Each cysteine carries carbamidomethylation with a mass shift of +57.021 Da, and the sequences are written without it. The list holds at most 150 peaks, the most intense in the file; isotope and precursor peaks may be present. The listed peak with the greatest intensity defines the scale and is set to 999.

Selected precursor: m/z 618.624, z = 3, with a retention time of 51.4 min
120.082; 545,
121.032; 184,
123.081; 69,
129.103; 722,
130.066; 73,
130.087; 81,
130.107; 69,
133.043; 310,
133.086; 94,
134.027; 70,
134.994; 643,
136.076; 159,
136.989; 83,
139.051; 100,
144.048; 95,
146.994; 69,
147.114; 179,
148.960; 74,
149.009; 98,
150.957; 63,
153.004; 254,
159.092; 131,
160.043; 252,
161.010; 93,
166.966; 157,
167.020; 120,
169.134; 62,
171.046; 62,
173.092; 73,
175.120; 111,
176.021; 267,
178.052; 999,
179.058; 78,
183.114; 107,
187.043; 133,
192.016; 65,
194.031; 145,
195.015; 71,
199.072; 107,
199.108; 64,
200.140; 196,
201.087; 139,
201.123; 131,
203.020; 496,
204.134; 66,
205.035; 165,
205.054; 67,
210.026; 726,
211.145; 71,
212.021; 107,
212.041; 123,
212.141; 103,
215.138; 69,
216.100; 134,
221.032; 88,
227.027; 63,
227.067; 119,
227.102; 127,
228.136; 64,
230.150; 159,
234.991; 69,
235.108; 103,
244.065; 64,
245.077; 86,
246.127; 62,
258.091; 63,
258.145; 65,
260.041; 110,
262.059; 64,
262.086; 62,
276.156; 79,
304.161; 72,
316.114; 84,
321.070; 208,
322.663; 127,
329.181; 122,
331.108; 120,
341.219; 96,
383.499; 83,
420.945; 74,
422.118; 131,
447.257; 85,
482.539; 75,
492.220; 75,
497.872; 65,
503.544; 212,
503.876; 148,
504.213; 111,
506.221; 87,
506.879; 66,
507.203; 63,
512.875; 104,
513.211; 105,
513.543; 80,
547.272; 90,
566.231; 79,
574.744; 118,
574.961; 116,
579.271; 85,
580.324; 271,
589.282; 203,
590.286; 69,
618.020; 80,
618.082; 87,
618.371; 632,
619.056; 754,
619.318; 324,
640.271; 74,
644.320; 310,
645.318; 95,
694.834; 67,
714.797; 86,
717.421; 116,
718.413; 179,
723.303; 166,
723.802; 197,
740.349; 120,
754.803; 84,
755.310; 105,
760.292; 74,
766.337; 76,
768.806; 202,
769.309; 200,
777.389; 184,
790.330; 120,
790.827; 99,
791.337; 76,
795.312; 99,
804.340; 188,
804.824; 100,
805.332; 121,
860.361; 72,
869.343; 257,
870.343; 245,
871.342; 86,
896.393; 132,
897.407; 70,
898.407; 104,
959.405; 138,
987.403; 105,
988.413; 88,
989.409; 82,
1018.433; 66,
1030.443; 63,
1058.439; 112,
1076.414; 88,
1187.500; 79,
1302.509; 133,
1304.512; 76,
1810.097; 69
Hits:
#1 NLIGTFMCICPPGM(ox)AR (fairly confident, 90%)
Modifications: oxidation on M14
Monoisotopic mass: 1852.8456 Da
Intensity explained: 12%
Bonds covered: 7 of 15
Ions assigned:
120.082 immonium F
133.043 immonium C(cam)
644.320 y6
580.324 y6-CH4SO
200.140 a2
804.340 y7
777.389 b7
322.663 y6++
740.349 y7-CH4SO
175.120 y1
341.219 b3
645.318 y6 M+1
547.272 y5
228.136 b2

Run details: organism=Homo sapiens. The study asks how IGFBP2 secreted by breast adipocytes limits breast cancer invasion. To find IGFBP2 binding partners, MDA-MB-231 cells were incubated with fibroblast-conditioned medium containing IGFBP2-Clover or recombinant GFP as control, and the medium was cross-linked and GFP-trap immunoprecipitated for label-free proteomics. Sample conditions: material: conditioned medium; extract: GFP-trap immunoprecipitation after DTBP cross-linking. Peptides were generated by digestion with trypsin. Mass spectrometer: Q Exactive HF. Fragmentation method: HCD.